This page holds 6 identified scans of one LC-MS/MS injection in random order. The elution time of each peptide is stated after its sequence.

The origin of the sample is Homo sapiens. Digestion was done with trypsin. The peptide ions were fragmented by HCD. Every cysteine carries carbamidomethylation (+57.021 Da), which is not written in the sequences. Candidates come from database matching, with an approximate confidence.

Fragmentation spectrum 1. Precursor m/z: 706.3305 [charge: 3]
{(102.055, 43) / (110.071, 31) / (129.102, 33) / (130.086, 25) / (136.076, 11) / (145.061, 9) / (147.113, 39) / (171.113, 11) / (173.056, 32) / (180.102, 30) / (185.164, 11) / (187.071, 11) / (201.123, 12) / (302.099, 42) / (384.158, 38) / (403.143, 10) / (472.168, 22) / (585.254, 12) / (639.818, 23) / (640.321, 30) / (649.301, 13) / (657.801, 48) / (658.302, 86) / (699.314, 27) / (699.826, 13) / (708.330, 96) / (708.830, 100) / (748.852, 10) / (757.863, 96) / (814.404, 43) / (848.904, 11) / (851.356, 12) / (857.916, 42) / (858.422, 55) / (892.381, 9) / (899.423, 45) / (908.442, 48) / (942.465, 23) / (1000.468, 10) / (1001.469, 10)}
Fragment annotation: y1 = 147.113, y9 = 942.465, y13++ = 657.801, y14++ = 708.330, y15++ = 757.863, y16++ = 814.404, y17++ = 857.916, y18++ = 908.442, y20++ = 1001.469, b2 = 173.056, b3 = 302.099, b4 = 403.143, y1-H2O = 129.102, y1-NH3 = 130.086, y13-NH3++ = 649.301, y14-H2O++ = 699.314, y14-NH3++ = 699.826, y15-H2O++ = 748.852, y17-H2O++ = 848.904, y18-H2O++ = 899.423, b5-H2O = 472.168, b6-H2O = 585.254, a2 = 145.061, internal-GE = 187.071, internal-SL = 201.123, imm E = 102.055, imm H = 110.071, y14++ isotope = 708.830, y17++ isotope = 858.422
Candidate: DGETSLVTGEADEGRAGTSHK (very high, 99%)
RT: 22.0 min

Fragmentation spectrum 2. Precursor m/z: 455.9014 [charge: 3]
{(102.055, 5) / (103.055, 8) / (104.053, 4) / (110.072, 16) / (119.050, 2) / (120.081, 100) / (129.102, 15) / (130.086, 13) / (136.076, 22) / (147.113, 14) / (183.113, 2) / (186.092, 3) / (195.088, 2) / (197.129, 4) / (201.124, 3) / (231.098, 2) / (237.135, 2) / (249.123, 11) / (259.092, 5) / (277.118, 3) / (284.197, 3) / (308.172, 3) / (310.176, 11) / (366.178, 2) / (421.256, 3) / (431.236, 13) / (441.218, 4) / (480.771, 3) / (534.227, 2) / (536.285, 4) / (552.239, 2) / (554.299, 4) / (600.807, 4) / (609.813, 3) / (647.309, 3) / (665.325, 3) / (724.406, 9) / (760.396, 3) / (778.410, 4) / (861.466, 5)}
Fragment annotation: y1 = 147.113, y2 = 310.176, y3 = 441.218, y4 = 554.299, y6 = 724.406, y7 = 861.466, y7++ = 431.236, y8++ = 480.771, y10++ = 609.813, b2 = 277.118, y1-H2O = 129.102, y1-NH3 = 130.086, y9-H2O++ = 536.285, y10-H2O++ = 600.807, a2 = 249.123, internal-HG = 195.088, internal-EE-CO = 231.098, internal-VH = 237.135, internal-EE = 259.092, internal-GIL = 284.197, internal-HGI = 308.172, internal-EVH = 366.178, internal-HGIL = 421.256, imm E = 102.055, imm M = 104.053, imm H = 110.072, imm F = 120.081, imm Y = 136.076
Candidate: FEEVHGILMYK (very high, 99%)
RT: 83.7 min

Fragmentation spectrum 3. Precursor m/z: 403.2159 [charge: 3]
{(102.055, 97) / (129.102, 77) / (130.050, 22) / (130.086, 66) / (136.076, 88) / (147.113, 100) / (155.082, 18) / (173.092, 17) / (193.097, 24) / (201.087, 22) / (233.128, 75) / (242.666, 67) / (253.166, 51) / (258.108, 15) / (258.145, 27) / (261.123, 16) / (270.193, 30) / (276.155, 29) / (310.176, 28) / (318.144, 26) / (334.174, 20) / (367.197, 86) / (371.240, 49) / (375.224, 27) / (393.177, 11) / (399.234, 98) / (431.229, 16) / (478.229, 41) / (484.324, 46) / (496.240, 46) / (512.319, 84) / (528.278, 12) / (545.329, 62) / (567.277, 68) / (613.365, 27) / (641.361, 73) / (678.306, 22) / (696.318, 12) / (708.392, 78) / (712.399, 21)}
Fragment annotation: y1 = 147.113, y2 = 310.176, y3 = 367.197, y4 = 496.240, y5 = 567.277, y6 = 696.318, b2 = 270.193, b3 = 399.234, b4 = 512.319, b5 = 641.361, b6 = 712.399, y1-H2O = 129.102, y1-NH3 = 130.086, y4-H2O = 478.229, y6-H2O = 678.306, b2-NH3 = 253.166, a3 = 371.240, a4 = 484.324, a5 = 613.365, internal-EA-CO = 173.092, internal-EA = 201.087, internal-AEG = 258.108, internal-RELE = 528.278, imm E = 102.055, imm Y = 136.076
Candidate: LRELEAEGYK (very high, 99%)
RT: 20.4 min

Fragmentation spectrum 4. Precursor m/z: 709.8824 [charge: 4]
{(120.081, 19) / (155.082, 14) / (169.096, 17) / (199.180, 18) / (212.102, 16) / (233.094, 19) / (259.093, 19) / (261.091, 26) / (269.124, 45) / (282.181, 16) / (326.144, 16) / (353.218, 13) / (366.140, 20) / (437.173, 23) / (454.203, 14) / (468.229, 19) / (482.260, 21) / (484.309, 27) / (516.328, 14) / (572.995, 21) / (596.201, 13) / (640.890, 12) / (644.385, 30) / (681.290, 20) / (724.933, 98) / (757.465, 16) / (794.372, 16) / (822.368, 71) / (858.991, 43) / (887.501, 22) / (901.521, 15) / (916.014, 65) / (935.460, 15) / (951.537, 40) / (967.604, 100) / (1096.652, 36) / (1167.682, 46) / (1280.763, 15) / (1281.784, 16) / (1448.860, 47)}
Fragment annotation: y4 = 516.328, y5 = 644.385, y6 = 757.465, y8 = 967.604, y8++ = 484.309, y9 = 1096.652, y10 = 1167.682, y11 = 1280.763, y11++ = 640.890, y13 = 1448.860, y13++ = 724.933, y16++ = 858.991, y16+++ = 572.995, y17++ = 887.501, y18++ = 916.014, y19++ = 951.537, b2 = 261.091, b5 = 596.201, b7 = 822.368, b8 = 935.460, a2 = 233.094, a7 = 794.372, internal-GP = 155.082, internal-PA = 169.096, internal-NP = 212.102, internal-PGN = 269.124, internal-PAL = 282.181, internal-GPGN = 326.144, internal-PALA = 353.218, internal-PALAE = 482.260
Candidate: MEYDGILIAGGPGNPALAEPLIQNVRK (very high, 99%)
RT: 191.3 min

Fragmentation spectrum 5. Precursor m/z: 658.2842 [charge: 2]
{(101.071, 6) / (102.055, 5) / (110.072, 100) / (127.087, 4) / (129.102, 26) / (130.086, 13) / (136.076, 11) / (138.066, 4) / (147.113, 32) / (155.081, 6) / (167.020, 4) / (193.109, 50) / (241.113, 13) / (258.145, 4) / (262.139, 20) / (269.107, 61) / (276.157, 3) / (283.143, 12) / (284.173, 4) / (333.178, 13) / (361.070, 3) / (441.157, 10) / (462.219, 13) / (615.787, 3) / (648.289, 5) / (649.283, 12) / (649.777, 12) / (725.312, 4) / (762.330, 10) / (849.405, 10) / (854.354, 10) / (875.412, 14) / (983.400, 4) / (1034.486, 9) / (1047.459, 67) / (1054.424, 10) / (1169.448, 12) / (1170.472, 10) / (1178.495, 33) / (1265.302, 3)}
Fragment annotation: y1 = 147.113, y2 = 262.139, y3 = 333.178, y4 = 462.219, y6 = 648.289, y7 = 762.330, y8 = 875.412, y10 = 1047.459, y11 = 1178.495, b2 = 269.107, b4 = 441.157, b7 = 725.312, b8 = 854.354, b9 = 983.400, b10 = 1054.424, b11 = 1169.448, y1-H2O = 129.102, y1-NH3 = 130.086, a2 = 241.113, parent-H2O++ = 649.283, parent-NH3++ = 649.777, imm E = 102.055, imm H = 110.072
Candidate: HMGDLNGEEADK (very high, 99%)
RT: 8.2 min

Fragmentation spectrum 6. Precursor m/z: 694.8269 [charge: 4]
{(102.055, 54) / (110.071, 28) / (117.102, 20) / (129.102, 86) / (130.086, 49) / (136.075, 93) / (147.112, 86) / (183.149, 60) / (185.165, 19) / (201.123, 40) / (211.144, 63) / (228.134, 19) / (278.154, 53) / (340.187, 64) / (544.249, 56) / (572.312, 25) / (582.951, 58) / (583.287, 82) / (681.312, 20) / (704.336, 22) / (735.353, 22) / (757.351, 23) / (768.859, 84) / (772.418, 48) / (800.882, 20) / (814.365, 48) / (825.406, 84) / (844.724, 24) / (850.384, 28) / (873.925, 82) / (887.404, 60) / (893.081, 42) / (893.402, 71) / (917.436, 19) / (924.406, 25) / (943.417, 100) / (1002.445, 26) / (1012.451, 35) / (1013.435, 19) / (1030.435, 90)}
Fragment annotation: y1 = 147.112, y2 = 278.154, y4 = 544.249, y5 = 681.312, y7 = 924.406, y11++ = 704.336, y12++ = 768.859, y13++ = 825.406, y14++ = 873.925, y14+++ = 582.951, y15++ = 917.436, y21+++ = 850.384, y22+++ = 893.081, b2 = 228.134, b6 = 757.351, b7 = 814.365, b8 = 943.417, b9 = 1030.435, y1-H2O = 129.102, y1-NH3 = 130.086, b9-H2O = 1012.451, b9-NH3 = 1013.435, a9 = 1002.445, internal-PL-CO = 183.149, internal-PL = 211.144, internal-PLE = 340.187, imm E = 102.055, imm H = 110.071, y14+++ isotope = 583.287
Candidate: VQEREN(+0.98)GESPLELEQLDQHHEMK (very high, 98%)
RT: 65.2 min